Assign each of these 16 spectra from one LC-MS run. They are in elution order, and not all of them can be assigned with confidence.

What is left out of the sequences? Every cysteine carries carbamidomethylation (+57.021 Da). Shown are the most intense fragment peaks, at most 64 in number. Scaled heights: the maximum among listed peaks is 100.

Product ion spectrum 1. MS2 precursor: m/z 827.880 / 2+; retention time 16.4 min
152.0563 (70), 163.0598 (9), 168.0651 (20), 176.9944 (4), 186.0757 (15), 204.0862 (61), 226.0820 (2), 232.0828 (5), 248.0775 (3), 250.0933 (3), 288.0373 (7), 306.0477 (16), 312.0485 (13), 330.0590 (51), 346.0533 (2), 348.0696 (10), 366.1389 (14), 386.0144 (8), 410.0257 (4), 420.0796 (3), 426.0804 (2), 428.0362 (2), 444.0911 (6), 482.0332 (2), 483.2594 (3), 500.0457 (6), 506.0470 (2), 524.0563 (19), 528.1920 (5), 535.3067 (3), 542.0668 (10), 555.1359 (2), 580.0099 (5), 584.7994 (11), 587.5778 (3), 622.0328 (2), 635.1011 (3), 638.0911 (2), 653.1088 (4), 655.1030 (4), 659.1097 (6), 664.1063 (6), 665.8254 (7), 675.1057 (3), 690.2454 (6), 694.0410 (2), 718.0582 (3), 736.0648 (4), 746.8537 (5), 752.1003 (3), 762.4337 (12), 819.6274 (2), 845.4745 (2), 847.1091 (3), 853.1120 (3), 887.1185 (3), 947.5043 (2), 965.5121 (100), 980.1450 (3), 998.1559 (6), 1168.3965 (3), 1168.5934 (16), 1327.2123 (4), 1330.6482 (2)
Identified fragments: -
Peptide call: none found
Measured neutral mass: 1653.745 Da

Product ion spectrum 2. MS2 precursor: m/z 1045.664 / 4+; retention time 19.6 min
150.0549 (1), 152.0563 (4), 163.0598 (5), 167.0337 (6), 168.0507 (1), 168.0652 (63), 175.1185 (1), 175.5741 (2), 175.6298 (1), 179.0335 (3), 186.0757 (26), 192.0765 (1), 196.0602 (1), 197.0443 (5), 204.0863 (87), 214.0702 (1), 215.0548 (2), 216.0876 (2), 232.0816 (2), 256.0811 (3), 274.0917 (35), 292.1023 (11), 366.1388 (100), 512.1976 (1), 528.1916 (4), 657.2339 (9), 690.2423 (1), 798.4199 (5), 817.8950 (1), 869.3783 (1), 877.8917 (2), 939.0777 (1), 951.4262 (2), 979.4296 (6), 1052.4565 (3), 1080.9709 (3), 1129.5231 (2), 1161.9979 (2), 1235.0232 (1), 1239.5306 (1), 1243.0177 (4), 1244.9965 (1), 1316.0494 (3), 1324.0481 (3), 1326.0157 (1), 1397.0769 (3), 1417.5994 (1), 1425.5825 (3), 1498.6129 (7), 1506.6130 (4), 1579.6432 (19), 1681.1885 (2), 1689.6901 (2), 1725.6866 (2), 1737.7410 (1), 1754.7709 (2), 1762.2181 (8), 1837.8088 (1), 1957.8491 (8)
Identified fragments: HexNAc-2H2O = 168.0652; y1 = 175.1185; HexNAc-H2O = 186.0757; HexNAc = 204.0863; NeuAc-H2O = 274.0917; NeuAc = 292.1023; HexHexNAc = 366.1388; HexHexNAcFuc = 512.1976; Hex2HexNAc = 528.1916; HexHexNAcNeuAc = 657.2339; y7 = 798.4199; Y0^2 = 877.8917; Y1^2 = 979.4296; Y1+Fuc^2 = 1052.4565; Y2^2 = 1080.9709; y10 = 1129.5231; Y3^2 = 1161.9979; Y4^2 = 1243.0177; Y5^2 = 1324.0481; Y0 = 1754.7709; Y1 = 1957.8491
Peptide call: GYYN(+2424.87)QSEDGSHTLQR
Posterior probability: 90%
Not ruled out: none
Modifications: an N-glycan of composition HexNAc5Hex6Fuc1NeuAc1 on N4
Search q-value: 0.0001
Measured neutral mass: 4178.627 Da
Order taken from the database: G1-Q5, S6-D8, G9-Q14

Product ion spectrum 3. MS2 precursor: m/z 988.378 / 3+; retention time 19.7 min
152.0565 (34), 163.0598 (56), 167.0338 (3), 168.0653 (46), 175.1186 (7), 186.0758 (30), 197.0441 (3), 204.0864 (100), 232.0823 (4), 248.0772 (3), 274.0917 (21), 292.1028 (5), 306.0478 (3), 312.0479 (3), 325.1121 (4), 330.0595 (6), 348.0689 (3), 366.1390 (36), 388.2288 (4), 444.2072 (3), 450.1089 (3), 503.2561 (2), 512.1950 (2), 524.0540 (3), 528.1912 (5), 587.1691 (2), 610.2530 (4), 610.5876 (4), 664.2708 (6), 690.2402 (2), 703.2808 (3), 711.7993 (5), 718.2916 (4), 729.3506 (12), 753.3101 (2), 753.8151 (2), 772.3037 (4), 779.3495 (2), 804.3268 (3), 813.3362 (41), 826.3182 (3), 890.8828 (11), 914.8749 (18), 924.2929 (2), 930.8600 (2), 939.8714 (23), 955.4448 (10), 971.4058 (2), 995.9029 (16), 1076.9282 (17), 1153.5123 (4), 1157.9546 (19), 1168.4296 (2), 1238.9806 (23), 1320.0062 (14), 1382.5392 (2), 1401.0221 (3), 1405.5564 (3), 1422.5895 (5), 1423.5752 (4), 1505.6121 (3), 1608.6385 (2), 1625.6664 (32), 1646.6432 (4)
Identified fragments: HexNAc-2H2O = 168.0653; y1 = 175.1186; HexNAc-H2O = 186.0758; HexNAc = 204.0864; HexHexNAc = 366.1390; b3 = 450.1089; Hex2HexNAc = 528.1912; b4 = 587.1691; Y2^3 = 610.2530; Y2^3 isotope = 610.5876; Y3^3 = 664.2708; Y0^2 = 711.7993; Y4^3 = 718.2916; Y5^3 = 772.3037; Y1^2 = 813.3362; Y2^2 = 914.8749; Y3^2 = 995.9029; Y4^2 = 1076.9282; Y5^2 = 1157.9546; Y0 = 1422.5895; Y1 = 1625.6664
Peptide call: CECHFLNGTER with an N-glycan of about 1541 Da, composition not settled
Posterior probability: 90%
Not ruled out: none
Measured neutral mass: 2962.112 Da

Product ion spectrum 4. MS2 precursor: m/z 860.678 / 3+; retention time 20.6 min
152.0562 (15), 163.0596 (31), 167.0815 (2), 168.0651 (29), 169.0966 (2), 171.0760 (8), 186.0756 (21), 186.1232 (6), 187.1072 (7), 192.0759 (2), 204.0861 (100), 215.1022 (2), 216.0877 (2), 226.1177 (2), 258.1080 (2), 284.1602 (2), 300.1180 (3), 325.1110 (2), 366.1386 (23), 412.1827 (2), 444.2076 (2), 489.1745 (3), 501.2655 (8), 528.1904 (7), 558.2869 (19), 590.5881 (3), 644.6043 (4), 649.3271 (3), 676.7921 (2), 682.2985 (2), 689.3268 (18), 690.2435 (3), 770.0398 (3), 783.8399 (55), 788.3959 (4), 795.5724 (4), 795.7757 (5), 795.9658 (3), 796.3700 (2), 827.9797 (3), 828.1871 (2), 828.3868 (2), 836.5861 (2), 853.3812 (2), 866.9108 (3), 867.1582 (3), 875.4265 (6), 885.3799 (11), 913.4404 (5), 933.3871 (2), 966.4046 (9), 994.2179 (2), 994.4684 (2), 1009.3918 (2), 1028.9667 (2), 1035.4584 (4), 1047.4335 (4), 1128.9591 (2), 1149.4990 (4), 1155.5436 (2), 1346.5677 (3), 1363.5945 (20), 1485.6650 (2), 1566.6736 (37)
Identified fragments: HexNAc-2H2O = 168.0651; HexNAc-H2O = 186.0756; a2 = 187.1072; HexNAc = 204.0861; b2 = 215.1022; int. PQ = 226.1177; int. QE = 258.1080; HexHexNAc = 366.1386; int. GPQE = 412.1827; b4 = 489.1745; y4 = 501.2655; Hex2HexNAc = 528.1904; y5 = 558.2869; Y2^3 = 590.5881; Y3^3 = 644.6043; Y0^2 = 682.2985; y6 = 689.3268; Y1^2 = 783.8399; y7 = 788.3959; y8 = 875.4265; Y2^2 = 885.3799; Y3^2 = 966.4046; y9 = 1035.4584; Y4^2 = 1047.4335; y10 = 1149.4990; Y0 = 1363.5945; Y1 = 1566.6736
Peptide call: DVN(+1216.42)CSVMGPQEK
Posterior probability: 90%
Not ruled out: none
Modifications: an N-glycan of composition HexNAc2Hex5 on N3
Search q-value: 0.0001
Measured neutral mass: 2579.012 Da
Order taken from the database: D1-V2, P9-K12

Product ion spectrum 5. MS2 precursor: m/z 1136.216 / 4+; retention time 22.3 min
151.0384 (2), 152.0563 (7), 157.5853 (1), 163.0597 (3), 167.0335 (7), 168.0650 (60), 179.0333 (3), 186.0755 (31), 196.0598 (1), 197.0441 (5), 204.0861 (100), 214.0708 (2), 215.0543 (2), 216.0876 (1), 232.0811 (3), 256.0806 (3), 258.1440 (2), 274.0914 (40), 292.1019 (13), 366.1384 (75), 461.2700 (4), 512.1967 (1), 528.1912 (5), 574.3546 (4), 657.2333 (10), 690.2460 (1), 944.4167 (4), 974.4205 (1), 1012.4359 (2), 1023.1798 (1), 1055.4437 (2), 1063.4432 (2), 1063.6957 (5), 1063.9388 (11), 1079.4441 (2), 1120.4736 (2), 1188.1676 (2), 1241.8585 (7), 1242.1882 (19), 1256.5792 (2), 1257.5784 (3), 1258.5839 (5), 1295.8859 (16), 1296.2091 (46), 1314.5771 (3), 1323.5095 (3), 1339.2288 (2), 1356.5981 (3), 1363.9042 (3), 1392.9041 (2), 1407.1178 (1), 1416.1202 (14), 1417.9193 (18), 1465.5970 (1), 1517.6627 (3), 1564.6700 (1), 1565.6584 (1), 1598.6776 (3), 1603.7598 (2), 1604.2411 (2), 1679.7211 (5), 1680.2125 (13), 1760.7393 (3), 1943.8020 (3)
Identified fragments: HexNAc-2H2O = 168.0650; HexNAc-H2O = 186.0755; HexNAc = 204.0861; y2-NH3 = 258.1440; NeuAc-H2O = 274.0914; NeuAc = 292.1019; HexHexNAc = 366.1384; y4 = 461.2700; Hex2HexNAc = 528.1912; y5 = 574.3546; HexHexNAcNeuAc = 657.2333; Y1^3 = 944.4167; b9 = 1079.4441; Y0^2 = 1314.5771; b11 = 1323.5095; Y1^2 = 1416.1202; b13 = 1465.5970; Y2^2 = 1517.6627; b14 = 1564.6700; Y3^2 = 1598.6776; Y4^2 = 1679.7211; Y4^2 isotope = 1680.2125; Y5^2 = 1760.7393
Peptide call: WGHSECGHKEDAAVNCTDISVQK carrying about 1914 Da of N-glycan of unsettled composition
Posterior probability: 90%
Not ruled out: none
Measured neutral mass: 4540.835 Da

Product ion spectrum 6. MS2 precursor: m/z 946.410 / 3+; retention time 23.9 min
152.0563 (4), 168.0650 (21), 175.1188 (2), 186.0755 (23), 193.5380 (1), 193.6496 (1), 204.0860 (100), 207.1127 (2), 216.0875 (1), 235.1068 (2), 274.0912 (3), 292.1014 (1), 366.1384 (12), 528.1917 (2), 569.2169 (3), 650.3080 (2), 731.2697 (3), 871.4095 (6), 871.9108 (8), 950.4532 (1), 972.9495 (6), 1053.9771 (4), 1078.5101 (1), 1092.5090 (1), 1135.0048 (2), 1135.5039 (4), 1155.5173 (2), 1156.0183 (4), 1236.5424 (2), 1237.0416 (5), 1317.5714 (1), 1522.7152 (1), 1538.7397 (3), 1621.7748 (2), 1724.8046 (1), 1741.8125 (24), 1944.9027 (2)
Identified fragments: HexNAc-2H2O = 168.0650; y1 = 175.1188; HexNAc-H2O = 186.0755; HexNAc = 204.0860; a2 = 207.1127; b2 = 235.1068; HexHexNAc = 366.1384; Hex2HexNAc = 528.1917; Y1^2 = 871.4095; Y1^2 isotope = 871.9108; Y2^2 = 972.9495; Y3^2 = 1053.9771; b10 = 1092.5090; Y4^2 = 1135.0048; Y4^2 isotope = 1135.5039; Y0 = 1538.7397; Y1 = 1741.8125; Y2 = 1944.9027
Peptide call: AYVCGIQNSVSANR, glycosylated (about 1298 Da of glycan, composition uncertain)
Posterior probability: 90%
Not ruled out: none
Measured neutral mass: 2836.208 Da

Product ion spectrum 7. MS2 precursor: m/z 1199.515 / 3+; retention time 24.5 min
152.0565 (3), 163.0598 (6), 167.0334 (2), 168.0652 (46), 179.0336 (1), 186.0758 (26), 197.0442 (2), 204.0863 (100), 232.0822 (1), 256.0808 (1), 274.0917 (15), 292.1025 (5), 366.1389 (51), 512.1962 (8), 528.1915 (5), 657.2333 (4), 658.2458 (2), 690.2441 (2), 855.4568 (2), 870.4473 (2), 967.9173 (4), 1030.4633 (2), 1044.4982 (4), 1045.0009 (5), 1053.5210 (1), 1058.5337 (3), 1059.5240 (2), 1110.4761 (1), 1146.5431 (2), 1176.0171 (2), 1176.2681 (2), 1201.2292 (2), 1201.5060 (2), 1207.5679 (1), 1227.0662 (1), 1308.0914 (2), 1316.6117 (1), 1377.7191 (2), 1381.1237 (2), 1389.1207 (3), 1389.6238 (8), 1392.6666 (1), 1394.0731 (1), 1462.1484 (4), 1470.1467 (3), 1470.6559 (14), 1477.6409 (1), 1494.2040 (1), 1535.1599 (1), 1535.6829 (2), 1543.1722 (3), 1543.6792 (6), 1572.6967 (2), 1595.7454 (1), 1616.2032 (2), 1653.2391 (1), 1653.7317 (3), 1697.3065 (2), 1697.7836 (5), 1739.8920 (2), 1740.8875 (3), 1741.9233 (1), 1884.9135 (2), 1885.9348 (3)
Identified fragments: -
Peptide call: no confident match
Measured neutral mass: 3595.523 Da

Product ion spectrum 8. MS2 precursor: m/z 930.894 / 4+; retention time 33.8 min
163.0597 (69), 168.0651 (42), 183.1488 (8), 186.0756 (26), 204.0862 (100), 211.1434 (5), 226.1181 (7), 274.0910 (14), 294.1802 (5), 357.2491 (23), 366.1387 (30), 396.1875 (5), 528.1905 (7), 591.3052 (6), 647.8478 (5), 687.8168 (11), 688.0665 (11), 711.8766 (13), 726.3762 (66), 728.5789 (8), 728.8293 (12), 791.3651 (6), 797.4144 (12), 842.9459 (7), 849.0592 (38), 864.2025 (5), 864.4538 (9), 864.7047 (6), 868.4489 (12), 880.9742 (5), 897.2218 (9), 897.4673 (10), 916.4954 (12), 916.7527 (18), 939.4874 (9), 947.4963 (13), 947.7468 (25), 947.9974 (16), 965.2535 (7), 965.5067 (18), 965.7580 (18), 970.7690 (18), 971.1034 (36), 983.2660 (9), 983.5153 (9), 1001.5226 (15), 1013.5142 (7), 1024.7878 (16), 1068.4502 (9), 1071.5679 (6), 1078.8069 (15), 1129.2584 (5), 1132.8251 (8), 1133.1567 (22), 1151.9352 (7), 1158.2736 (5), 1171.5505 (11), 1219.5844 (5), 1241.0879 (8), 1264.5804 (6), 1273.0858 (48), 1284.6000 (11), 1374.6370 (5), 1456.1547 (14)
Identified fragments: -
Peptide call: unassigned
Measured neutral mass: 3719.547 Da

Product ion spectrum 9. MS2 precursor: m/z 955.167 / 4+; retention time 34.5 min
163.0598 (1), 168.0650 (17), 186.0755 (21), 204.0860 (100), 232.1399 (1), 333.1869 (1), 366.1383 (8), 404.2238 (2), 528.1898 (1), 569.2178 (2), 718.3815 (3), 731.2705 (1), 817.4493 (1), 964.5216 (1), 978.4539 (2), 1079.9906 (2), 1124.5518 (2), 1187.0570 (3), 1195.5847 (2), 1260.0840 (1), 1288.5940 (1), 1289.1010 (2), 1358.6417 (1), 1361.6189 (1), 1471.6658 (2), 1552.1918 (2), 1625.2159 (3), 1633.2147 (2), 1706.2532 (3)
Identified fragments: HexNAc-2H2O = 168.0650; HexNAc-H2O = 186.0755; HexNAc = 204.0860; y2 = 232.1399; y3 = 333.1869; HexHexNAc = 366.1383; y4 = 404.2238; Hex2HexNAc = 528.1898; y7 = 718.3815; y8 = 817.4493; y9 = 964.5216; y18^2 = 978.4539; y10 = 1124.5518; Y1^2 = 1187.0570; y11 = 1195.5847; Y1+Fuc^2 = 1260.0840; Y2^2 = 1288.5940; Y2^2 isotope = 1289.1010; y12 = 1358.6417; Y2+Fuc^2 = 1361.6189
Peptide call: ITPNNN(+1647.61)GTYACFVSNLATGR
Posterior probability: 90%
Not ruled out: none
Modifications: an N-glycan of composition HexNAc5Hex3Fuc1 on N6
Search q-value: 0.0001
Measured neutral mass: 3816.639 Da
Order taken from the database: I1-T2, P3-T8, S14-L16, G19-R20

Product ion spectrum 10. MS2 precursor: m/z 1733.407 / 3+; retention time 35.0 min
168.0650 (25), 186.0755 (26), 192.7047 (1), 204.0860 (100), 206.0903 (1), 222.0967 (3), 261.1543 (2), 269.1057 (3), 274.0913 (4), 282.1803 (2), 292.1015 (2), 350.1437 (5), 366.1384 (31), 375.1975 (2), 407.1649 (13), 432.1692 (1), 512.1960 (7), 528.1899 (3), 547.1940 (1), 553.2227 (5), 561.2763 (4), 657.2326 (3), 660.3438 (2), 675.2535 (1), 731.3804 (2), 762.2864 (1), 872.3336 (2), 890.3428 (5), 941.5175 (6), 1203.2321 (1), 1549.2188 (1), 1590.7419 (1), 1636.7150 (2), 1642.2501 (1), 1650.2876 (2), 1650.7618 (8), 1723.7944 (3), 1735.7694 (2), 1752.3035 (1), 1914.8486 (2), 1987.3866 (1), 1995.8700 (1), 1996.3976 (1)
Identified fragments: -
Peptide call: unknown
Measured neutral mass: 5197.199 Da

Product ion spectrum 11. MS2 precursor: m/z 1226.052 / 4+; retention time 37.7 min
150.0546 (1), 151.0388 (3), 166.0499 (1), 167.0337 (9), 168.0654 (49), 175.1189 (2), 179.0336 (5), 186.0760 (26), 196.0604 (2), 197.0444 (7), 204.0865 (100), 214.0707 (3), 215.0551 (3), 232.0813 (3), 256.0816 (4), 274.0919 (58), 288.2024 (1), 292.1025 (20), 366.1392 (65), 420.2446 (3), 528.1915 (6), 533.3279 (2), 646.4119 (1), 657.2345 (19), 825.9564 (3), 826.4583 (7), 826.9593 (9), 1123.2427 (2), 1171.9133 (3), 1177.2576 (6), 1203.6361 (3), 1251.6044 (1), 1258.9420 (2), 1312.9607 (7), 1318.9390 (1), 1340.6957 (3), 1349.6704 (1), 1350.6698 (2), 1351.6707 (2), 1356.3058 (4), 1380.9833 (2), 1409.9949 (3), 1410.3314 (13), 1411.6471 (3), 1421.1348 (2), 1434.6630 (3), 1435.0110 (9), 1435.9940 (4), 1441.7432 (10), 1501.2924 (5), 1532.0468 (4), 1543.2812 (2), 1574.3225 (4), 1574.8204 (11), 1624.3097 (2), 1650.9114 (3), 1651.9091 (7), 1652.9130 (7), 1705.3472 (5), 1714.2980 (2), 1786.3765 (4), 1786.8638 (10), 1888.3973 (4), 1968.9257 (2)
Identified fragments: -
Peptide call: unassigned
Measured neutral mass: 4900.179 Da

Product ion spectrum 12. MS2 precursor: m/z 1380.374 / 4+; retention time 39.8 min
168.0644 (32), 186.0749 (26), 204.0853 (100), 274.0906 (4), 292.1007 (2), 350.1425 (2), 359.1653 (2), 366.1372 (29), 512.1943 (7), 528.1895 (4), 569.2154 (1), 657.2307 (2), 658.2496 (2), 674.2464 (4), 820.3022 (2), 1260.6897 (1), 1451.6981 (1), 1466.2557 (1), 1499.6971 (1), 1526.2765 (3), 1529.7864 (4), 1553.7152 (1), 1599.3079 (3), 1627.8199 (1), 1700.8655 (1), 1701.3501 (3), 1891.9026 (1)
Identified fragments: -
Peptide call: unknown
Measured neutral mass: 5517.467 Da

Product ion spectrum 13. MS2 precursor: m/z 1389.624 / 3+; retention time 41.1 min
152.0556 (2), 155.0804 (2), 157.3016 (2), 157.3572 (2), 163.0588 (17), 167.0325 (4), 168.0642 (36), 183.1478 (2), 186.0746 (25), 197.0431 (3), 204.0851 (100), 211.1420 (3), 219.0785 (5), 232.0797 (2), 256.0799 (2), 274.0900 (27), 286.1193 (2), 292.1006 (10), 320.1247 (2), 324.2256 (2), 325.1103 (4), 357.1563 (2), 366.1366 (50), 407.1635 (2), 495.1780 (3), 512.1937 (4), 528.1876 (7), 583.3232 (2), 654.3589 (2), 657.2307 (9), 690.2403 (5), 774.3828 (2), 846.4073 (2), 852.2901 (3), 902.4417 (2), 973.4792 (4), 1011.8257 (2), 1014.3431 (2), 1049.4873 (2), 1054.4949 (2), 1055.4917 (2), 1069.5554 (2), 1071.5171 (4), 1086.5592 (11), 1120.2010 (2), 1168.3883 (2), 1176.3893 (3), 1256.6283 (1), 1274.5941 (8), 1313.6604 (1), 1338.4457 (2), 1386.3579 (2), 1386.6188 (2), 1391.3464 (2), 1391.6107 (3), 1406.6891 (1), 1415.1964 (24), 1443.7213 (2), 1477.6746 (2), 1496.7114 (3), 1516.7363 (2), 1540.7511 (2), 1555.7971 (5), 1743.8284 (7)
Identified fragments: b2-CH4SO = 155.0804; HexNAc-2H2O = 168.0642; int. PL-CO = 183.1478; HexNAc-H2O = 186.0746; HexNAc = 204.0851; int. PL = 211.1420; b2 = 219.0785; int. PMG = 286.1193; b3 = 320.1247; int. PLL = 324.2256; int. PMQ = 357.1563; HexHexNAc = 366.1366; Hex2HexNAc = 528.1876; int. PLLMQ = 583.3232; int. PLLMQA = 654.3589; b7 = 774.3828; y8 = 846.4073; b8 = 902.4417; b9 = 973.4792; y10-NH3 = 1054.4949; y10-NH3 isotope = 1055.4917; y10 = 1071.5171; b10 = 1086.5592; Y0^2 = 1313.6604; Y1^2 = 1415.1964; Y2^2 = 1516.7363; y15 = 1540.7511; b15 = 1555.7971
Peptide call: M(+15.99)ATPLLMQALPMGALPQGPMQNATK with an N-glycan of about 1541 Da, composition not settled
Posterior probability: 90%
Not ruled out: none
Measured neutral mass: 4165.850 Da

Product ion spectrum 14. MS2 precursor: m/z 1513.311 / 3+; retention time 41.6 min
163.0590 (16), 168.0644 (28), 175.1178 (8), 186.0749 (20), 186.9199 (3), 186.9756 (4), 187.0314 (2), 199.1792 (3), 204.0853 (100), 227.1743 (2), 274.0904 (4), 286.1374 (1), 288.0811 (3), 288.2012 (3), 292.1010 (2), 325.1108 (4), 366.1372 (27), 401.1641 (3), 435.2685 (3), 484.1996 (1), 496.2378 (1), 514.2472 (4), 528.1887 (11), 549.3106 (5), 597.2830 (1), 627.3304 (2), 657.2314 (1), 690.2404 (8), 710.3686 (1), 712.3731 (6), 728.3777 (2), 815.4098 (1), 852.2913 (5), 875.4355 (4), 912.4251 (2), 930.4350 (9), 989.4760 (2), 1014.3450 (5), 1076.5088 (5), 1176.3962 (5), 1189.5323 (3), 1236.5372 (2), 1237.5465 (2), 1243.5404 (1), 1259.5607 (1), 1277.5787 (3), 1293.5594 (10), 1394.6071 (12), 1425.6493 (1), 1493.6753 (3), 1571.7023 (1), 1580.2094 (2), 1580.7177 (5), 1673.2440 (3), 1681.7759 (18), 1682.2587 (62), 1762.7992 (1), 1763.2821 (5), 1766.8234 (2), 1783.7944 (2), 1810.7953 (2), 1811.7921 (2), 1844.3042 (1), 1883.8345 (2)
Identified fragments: -
Peptide call: unidentified
Measured neutral mass: 4536.911 Da

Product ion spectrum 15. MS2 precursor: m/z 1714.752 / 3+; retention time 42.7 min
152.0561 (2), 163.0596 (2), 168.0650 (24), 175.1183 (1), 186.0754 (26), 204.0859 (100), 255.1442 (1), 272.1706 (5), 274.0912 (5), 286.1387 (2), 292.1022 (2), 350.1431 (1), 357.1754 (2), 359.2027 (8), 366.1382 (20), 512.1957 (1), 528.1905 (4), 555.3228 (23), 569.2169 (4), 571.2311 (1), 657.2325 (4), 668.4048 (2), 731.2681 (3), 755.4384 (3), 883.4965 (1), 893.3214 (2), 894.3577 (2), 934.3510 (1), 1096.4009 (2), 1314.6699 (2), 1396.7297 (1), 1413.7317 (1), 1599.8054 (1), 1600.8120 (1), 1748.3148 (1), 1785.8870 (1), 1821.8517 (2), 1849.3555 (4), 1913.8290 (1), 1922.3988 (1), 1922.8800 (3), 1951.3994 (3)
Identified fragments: -
Peptide call: unassigned
Measured neutral mass: 5141.234 Da

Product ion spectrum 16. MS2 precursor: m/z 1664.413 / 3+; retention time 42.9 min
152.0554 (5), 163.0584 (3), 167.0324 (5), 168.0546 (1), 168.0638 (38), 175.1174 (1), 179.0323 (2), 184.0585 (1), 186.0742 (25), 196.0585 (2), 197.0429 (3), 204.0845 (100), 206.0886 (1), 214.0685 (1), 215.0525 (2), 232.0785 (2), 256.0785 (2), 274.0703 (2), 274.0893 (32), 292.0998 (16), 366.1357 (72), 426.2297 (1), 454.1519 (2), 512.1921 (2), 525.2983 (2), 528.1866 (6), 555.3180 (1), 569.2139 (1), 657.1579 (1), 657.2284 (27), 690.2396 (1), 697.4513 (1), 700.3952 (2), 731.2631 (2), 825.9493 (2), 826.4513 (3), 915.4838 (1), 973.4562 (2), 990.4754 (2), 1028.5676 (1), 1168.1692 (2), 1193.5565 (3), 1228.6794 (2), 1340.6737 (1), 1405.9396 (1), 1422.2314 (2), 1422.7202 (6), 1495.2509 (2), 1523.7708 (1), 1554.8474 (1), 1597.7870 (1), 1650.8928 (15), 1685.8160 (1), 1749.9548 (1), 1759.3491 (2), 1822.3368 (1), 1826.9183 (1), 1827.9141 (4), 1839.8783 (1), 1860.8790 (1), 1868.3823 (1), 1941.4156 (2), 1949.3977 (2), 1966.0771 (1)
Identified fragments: HexNAc-2H2O = 168.0638; y1 = 175.1174; HexNAc-H2O = 186.0742; HexNAc = 204.0845; NeuAc-H2O = 274.0893; NeuAc = 292.0998; HexHexNAc = 366.1357; int. PITN = 426.2297; HexHexNAcFuc = 512.1921; int. PITNV = 525.2983; Hex2HexNAc = 528.1866; y10-H2O^2 = 555.3180; HexHexNAcNeuAc = 657.2284; y6 = 700.3952; y15^2 = 825.9493; y15^2 isotope = 826.4513; y8 = 915.4838; b9-NH3 = 973.4562; b9 = 990.4754; y9 = 1028.5676; y11 = 1228.6794; Y1^2 = 1422.2314; Y1+Fuc^2 = 1495.2509; Y2^2 = 1523.7708; y15 = 1650.8928; Y4^2 = 1685.8160; y16 = 1749.9548; b17 = 1826.9183
Peptide call: SN(+2350.83)YTPITNVPPEVTVLTNSPVELR
Posterior probability: 90%
Not ruled out: none
Modifications: an N-glycan of composition HexNAc4Hex5Fuc1NeuAc2 on N2
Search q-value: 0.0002
Measured neutral mass: 4990.217 Da
Order taken from the database: S1-N8, P10-V13, T14-V15, S19-L23

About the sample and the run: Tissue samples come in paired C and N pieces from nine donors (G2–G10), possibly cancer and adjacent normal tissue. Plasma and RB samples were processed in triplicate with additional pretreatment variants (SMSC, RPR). Protease used: trypsin. The fragmentation method was HCD.